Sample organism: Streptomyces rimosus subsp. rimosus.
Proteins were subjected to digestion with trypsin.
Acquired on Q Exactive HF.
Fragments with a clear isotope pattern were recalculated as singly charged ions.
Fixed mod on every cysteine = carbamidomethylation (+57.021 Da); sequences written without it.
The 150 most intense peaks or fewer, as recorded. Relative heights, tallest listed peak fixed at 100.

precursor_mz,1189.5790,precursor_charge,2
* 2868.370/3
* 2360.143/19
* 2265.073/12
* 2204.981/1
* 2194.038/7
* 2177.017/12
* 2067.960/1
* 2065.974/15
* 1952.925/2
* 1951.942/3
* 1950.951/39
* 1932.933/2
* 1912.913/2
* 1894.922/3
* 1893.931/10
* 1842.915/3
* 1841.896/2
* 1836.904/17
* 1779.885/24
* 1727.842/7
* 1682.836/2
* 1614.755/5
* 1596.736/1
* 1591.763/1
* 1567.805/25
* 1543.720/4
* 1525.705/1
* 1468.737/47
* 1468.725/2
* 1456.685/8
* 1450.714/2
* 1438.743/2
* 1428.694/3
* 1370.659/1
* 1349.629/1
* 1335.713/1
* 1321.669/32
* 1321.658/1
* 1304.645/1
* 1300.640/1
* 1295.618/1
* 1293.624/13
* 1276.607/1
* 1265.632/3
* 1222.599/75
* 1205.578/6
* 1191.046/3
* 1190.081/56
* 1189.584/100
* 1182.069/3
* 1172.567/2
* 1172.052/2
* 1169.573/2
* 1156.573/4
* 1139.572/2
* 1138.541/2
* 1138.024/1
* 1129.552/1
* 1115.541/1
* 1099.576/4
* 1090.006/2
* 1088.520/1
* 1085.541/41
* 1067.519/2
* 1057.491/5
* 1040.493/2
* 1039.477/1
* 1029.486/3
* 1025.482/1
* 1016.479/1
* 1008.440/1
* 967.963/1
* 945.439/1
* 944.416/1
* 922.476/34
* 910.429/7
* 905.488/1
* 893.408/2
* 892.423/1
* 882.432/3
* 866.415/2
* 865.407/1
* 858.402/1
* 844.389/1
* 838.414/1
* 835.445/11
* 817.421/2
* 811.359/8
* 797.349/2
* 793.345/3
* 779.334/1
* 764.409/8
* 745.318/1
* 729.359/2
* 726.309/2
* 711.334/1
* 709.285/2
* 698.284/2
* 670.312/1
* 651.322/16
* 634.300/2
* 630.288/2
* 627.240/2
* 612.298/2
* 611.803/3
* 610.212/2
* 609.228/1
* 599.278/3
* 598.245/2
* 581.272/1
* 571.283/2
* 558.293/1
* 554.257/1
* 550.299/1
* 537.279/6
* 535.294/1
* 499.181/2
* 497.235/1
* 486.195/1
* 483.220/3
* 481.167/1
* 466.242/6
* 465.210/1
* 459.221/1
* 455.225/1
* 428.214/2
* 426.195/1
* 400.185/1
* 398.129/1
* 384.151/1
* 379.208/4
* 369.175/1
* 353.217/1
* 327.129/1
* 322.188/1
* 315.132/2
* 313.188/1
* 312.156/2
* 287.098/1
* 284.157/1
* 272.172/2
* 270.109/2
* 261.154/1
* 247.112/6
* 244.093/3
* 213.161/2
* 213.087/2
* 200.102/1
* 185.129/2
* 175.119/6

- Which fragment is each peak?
  y1	175.119
y2	322.188
y3	379.208
y4	466.242
y5	537.279
y6	651.322
y7	764.409
y8	835.445
y9	922.476
y10	1085.541
y11	1222.599
y11++	611.803
y12	1321.669
y13	1468.737
y14	1567.805
y15	1682.836
y16	1779.885
y17	1836.904
y18	1893.931
y19	1950.951
y20	2065.974
y21	2194.038
y22	2265.073
b2	185.129
b3	313.188
b4	428.214
b7	599.278
b9	811.359
b10	910.429
b11	1057.491
b12	1156.573
b13	1293.624
b14	1456.685
b15	1543.720
b16	1614.755
b17	1727.842
b18	1841.896
b19	1912.913
y6-NH3	634.300
y11-NH3	1205.578
y12-NH3	1304.645
y13-H2O	1450.714
y19-H2O	1932.933
y21-NH3	2177.017
y21-H2O++	1088.520
b7-H2O	581.272
b9-H2O	793.345
b10-H2O	892.423
b10-NH3	893.408
b11-H2O	1039.477
b13-NH3	1276.607
b15-H2O	1525.705
b16-H2O	1596.736
a7	571.283
a10	882.432
a13	1265.632
a14	1428.694
parent++	1189.584
int. AQ	200.102
int. PD	213.087
int. QD	244.093
int. GPD	270.109
int. DGGG	287.098
int. PDV	312.156
int. AQD	315.132
int. GGPD	327.129
int. GPDV	369.175
int. PDVFV	558.293
parent++ iso1	1190.081
b18 iso1	1842.915
y18 iso1	1894.922
y19 iso1	1951.942

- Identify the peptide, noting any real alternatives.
  IAQDGGGPDVFVHYSAINASGFR - near certain, 99%

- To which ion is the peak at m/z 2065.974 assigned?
  That peak, m/z 2065.974, is y20: the last 20 residues (DGGGPDVFVHYSAINASGFR), charge 1+.

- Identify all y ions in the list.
  y1, y2, y3, y4, y5, y6, y7, y8, y9, y10, y11, y12, y13, y14, y15, y16, y17, y18, y19, y20, y21 and y22.

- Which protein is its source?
  Cold shock-like protein 7.0 (SRIMR7_21850, A0ABY3Z5G4), residues 18 to 40.

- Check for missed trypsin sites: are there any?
  No site was missed.